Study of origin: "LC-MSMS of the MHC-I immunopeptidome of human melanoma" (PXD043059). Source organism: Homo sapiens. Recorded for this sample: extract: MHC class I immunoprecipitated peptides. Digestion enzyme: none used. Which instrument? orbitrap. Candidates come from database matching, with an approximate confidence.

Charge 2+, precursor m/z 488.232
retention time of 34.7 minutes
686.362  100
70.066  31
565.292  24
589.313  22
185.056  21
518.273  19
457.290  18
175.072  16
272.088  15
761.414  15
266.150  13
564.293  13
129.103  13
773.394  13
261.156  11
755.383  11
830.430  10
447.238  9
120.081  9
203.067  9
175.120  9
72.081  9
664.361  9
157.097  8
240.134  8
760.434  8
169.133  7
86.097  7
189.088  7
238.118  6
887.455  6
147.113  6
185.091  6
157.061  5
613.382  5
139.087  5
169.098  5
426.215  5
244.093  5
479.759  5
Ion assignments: 70.066 -> imm P, 129.103 -> y1-H2O, 147.113 -> y1, 157.097 -> int SP-CO, 169.098 -> int PA, 175.072 -> a2, 185.056 -> b2-H2O, 185.091 -> int SP, 203.067 -> b2, 240.134 -> int PAA, 261.156 -> y2, 272.088 -> b3-H2O, 426.215 -> int PAAW, 447.238 -> y3, 518.273 -> y4, 589.313 -> y5, 686.362 -> y6, 755.383 -> y7-H2O, 773.394 -> y7
Possible peptides:
1. DSSPAAWNK | near certain, 99%
Mods: none
Elemental formula: C42H62N12O15
Matched intensity: 63%
Cleavages seen: 7 of 8
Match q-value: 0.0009
Order taken from the database: D1-S2